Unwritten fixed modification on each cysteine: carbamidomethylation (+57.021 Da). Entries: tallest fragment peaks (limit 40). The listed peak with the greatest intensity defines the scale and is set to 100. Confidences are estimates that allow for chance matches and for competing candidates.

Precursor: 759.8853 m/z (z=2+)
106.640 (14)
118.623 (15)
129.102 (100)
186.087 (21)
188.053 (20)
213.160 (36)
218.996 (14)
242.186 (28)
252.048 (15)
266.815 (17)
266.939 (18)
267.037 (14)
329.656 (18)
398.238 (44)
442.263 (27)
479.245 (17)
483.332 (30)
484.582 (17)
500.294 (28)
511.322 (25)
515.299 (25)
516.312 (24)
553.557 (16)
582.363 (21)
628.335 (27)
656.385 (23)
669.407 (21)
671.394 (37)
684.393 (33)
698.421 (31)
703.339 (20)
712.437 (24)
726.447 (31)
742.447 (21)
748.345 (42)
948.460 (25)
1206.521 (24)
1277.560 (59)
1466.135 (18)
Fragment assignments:
y5: 479.245
y8: 748.345
y10: 948.460
y14^2+: 703.339
b2: 242.186
b4: 442.263
y1-18: 129.102
Putative IDs: {"LKAEETVGPN(+0.98)GSSTK": 0.85}
Modified residues: deamidation on N10; Calculated monoisotopic mass: 1517.7573 Da; Cleavages seen: 6 of 14; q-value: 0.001; Species: Marchantia polymorpha; Precursor neutral mass: 1517.756 Da

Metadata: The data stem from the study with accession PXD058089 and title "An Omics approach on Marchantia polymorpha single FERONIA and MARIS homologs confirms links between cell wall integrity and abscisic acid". The sample was obtained from Marchantia polymorpha. Recorded for this sample: run type: fraction series; material: thallus with rhizoids; pooled conditions: Tak-1, Tak-2, Mpfer-1, Mpmri-1; extract: strong cation exchange fractionation; fraction: SCX fraction 6. The digest was prepared with trypsin. The fragmentation method was HCD, and the measurements were made on Q Exactive Plus.